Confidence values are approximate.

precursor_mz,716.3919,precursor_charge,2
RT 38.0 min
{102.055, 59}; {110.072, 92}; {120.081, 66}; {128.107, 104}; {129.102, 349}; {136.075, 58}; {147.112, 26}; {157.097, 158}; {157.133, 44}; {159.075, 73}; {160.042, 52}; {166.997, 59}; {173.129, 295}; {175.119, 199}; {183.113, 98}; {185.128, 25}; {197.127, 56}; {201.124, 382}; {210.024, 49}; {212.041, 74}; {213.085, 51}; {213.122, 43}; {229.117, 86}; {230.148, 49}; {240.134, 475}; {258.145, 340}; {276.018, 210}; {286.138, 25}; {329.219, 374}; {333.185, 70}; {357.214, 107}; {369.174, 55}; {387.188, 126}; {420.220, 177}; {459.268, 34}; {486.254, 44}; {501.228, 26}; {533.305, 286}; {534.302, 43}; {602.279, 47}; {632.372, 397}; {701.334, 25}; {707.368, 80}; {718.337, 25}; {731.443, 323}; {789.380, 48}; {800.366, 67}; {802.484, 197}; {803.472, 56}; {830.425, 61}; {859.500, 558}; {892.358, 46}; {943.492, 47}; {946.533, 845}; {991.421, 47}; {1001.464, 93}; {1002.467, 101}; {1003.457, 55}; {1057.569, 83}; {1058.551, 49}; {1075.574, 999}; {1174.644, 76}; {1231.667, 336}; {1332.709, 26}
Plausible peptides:
  VTGVESGAVVLSSAR: confident
Theoretical neutral mass: 1430.7729 Da | Precursor mass error: -2.6 ppm | Intensity explained: 80% | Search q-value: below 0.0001 | Protein match: Magnesium (Mg2+) transporter (FRAAL6070, Q0RCY0) | Protein's organism: Frankia alni
Fragment matches: 102.055 [Imm-E], 129.102 [GV-CO internal], 157.097 [GV internal], 159.075 [TG internal], 173.129 [a2], 175.119 [y1], 183.113 [b2-H2O], 201.124 [b2], 229.117 [VE internal], 230.148 [a3], 240.134 [b3-H2O], 258.145 [b3], 286.138 [GVE internal], 329.219 [a4], 333.185 [y3], 357.214 [b4], 387.188 [TGVE internal], 420.220 [y4], 486.254 [b5], 533.305 [y5], 632.372 [y6], 731.443 [y7], 802.484 [y8], 859.500 [y9], 946.533 [y10], 1057.569 [y11-H2O], 1058.551 [y11-NH3], 1075.574 [y11], 1174.644 [y12], 1231.667 [y13], 1332.709 [y14]

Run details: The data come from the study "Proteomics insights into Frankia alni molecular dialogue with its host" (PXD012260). The sample originates from Frankia alni ACN14a. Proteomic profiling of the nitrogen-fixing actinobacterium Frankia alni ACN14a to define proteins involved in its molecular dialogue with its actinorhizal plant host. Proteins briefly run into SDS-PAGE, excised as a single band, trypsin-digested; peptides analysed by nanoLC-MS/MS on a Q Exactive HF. Conditions of this sample: strain: ACN14a. Proteins were subjected to digestion with trypsin.